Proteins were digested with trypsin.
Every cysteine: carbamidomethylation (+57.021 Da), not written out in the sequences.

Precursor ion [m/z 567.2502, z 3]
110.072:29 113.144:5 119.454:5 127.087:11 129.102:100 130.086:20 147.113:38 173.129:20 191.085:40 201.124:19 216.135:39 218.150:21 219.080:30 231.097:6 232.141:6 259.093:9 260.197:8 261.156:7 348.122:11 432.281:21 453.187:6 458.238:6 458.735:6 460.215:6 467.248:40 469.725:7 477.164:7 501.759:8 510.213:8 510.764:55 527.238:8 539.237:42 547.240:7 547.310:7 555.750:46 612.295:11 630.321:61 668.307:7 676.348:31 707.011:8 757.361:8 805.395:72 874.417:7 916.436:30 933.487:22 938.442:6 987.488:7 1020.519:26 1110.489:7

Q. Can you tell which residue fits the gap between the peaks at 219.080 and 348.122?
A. The residue mass of glutamate (E) is 129.043, which matches the gap of 129.042.

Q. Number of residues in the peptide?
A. The peptide is 18 residues long.

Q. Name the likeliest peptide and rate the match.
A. M(ox)AEEIGN(deam)GGGHPNASGGK (98%)

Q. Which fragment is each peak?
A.
110.072	immonium H
129.102	y1-H2O
130.086	y1-NH3
147.113	y1
191.085	a2
219.080	b2
261.156	y3
348.122	b3
469.725	y11 2+
477.164	b4
527.238	y12 2+
547.240	y13-NH3 2+
555.750	y13 2+
612.295	y14 2+
630.321	y7
668.307	y15-NH3 2+
938.442	y11
1110.489	y13